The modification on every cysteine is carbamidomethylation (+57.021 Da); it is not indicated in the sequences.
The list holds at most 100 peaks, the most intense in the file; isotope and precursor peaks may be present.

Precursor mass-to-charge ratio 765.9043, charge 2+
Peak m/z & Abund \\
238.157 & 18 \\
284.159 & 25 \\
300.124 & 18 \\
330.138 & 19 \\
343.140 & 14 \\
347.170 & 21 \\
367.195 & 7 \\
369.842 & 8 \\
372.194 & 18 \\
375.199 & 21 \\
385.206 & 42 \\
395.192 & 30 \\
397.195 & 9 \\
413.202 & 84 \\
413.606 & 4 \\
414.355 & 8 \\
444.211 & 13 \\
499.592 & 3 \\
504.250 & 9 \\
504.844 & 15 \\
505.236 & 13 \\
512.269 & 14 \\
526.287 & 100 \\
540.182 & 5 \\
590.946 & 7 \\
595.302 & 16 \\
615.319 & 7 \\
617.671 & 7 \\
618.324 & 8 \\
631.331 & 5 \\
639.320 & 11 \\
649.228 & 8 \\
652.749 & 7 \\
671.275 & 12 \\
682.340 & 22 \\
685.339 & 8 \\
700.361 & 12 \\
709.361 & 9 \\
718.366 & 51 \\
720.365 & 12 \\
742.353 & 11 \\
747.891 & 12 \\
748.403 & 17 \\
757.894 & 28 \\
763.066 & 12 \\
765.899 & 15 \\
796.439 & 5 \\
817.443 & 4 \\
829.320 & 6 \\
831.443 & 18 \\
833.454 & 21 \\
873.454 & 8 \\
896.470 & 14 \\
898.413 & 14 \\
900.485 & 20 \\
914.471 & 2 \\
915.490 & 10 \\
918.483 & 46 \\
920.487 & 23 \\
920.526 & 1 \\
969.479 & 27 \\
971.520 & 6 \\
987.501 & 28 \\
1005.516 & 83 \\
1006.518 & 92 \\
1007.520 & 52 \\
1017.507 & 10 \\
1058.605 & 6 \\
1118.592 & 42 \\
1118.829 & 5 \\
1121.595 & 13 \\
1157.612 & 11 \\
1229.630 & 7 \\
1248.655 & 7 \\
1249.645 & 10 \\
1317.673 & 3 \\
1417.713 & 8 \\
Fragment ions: no assignments
Call: no confident match
Observed mass: 1529.794 Da

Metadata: Sample from Arabidopsis thaliana. Protein cleavage by trypsin. What were the spectra measured on? timsTOF Pro 2.